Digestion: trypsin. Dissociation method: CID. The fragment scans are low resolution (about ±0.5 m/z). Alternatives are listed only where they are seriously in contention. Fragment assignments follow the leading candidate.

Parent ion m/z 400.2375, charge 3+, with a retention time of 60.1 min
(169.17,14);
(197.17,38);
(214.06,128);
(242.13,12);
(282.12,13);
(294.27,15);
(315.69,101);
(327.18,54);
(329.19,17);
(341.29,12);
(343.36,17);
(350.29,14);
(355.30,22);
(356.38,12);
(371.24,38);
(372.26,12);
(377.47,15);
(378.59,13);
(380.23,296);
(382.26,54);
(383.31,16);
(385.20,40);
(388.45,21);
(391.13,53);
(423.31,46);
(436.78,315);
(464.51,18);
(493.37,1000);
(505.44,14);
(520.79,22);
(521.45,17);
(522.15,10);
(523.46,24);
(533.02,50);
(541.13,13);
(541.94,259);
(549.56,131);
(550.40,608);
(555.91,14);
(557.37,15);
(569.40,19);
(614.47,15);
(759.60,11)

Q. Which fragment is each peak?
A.
315.69 → y5^2
380.23 → y6^2
436.78 → y7^2
493.37 → y8^2
550.40 → y9^2
214.06 → b2
327.18 → b3
371.24 → y6-H2O^2
197.17 → b2-NH3
423.31 → b4-NH3

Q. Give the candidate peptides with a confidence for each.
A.
1. VNLIEMRPVK (prob. 0.99)